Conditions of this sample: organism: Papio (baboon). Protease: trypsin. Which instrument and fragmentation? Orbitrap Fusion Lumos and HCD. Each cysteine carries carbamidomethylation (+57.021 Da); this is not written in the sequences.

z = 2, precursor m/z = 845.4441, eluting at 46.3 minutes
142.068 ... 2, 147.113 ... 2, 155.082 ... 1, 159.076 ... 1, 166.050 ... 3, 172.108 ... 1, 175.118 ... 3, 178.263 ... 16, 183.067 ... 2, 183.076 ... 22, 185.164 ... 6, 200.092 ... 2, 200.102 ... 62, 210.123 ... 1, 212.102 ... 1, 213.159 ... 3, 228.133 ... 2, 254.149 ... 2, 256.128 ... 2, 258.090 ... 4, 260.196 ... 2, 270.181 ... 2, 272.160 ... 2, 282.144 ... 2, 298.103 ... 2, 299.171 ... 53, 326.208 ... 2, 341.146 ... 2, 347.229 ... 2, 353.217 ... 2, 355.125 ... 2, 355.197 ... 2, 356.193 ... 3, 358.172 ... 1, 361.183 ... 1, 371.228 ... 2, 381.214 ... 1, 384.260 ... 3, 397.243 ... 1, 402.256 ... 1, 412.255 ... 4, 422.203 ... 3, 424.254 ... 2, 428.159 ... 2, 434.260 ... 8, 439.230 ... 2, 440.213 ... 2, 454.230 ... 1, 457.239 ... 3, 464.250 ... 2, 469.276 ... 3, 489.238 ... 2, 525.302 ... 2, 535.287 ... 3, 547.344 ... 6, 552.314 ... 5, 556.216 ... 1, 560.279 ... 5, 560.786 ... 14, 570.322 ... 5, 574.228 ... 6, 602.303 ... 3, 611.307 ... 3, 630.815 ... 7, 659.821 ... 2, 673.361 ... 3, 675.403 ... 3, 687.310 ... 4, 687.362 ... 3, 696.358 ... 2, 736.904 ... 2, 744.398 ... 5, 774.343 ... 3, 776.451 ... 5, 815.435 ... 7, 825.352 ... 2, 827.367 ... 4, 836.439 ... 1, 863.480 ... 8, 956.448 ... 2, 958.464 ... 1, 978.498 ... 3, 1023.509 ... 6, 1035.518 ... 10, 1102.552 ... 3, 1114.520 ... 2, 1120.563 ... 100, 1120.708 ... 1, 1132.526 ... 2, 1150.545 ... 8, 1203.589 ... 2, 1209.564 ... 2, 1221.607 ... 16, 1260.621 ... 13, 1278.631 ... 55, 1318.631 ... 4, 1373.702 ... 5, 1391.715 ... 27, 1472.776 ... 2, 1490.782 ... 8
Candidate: AQVIGTPCSTQISSLK
P(correct): 99%
Modified residues: only the fixed ones | Intensity explained: 77% | Cleavages seen: 14 of 15 | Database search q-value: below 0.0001 | Source protein: Oligodendrocyte-myelin glycoprotein (OMG, A0A096N4E2) | Location: 247-262 | Residues whose order the peaks leave open: A1-Q2
Fragment annotation: y1 (147.11); internal-GT (159.08); a2 (172.11); b2-NH3 (183.08); internal-VI-CO (185.16); b2 (200.10); internal-VI (213.16); internal-QV (228.13); internal-IGT-H2O (254.15); internal-GTP (256.13); internal-PC (258.09); y2 (260.20); internal-VIG (270.18); internal-IGT (272.16); b3-NH3 (282.14); b3 (299.17); y3 (347.23); internal-VIGT (371.23); a4 (384.26); b4 (412.26); y4 (434.26); b5 (469.28); y5 (547.34); b6-H2O (552.31); y10++ (560.79); b6 (570.32); internal-PCSTQ (574.23); y11-H2O++ (602.30); y11++ (611.31); y12-H2O++ (630.82); y6 (675.40); internal-PCSTQI (687.31); y13-H2O++ (687.36); y13++ (696.36); y7 (776.45); precursor-H2O++ (836.44); y8 (863.48); y9 (1023.51); y10-H2O (1102.55); y10 (1120.56); y11-H2O (1203.59); y11 (1221.61); y12-H2O (1260.62); y12 (1278.63); y13-H2O (1373.70); y13 (1391.72); y14-H2O (1472.78); y14 (1490.78)